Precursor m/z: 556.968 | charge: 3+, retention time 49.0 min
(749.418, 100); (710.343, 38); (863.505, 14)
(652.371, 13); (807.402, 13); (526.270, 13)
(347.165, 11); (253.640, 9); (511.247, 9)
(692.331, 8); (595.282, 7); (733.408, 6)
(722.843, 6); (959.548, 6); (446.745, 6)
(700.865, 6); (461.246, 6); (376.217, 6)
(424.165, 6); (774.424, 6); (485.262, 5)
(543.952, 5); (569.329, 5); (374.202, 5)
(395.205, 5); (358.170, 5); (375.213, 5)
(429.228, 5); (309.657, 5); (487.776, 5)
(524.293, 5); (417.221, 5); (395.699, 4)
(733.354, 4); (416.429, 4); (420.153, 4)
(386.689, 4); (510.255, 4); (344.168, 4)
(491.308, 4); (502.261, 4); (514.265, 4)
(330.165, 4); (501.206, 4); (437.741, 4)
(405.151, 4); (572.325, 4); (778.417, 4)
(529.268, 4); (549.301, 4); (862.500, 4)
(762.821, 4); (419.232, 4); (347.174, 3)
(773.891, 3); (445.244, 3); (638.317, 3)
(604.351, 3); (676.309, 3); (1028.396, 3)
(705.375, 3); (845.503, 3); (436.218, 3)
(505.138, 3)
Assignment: GPKQDPSPLPYLQTK 90%
Modifications: none
Elemental formula: C76H121N19O23
Stretches of unproven order: G1-D5, P6-S7, Y11-L12, Q13-K15
What each peak is: 347.17: b7-NH3 2+, 375.21: y6 2+, 376.22: y3, 395.21: b8-H2O 2+, 526.27: b5, 572.33: y10 2+, 652.37: y5, 692.33: b7-H2O, 710.34: b7, 749.42: y6, 807.40: b8, 862.50: y7, 959.55: y8

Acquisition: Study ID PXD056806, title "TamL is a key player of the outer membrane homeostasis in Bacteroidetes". The analysed material came from Flavobacterium johnsoniae. The sample: medium: CYE medium. The digestion used trypsin. What were the spectra measured on? timsTOF Pro.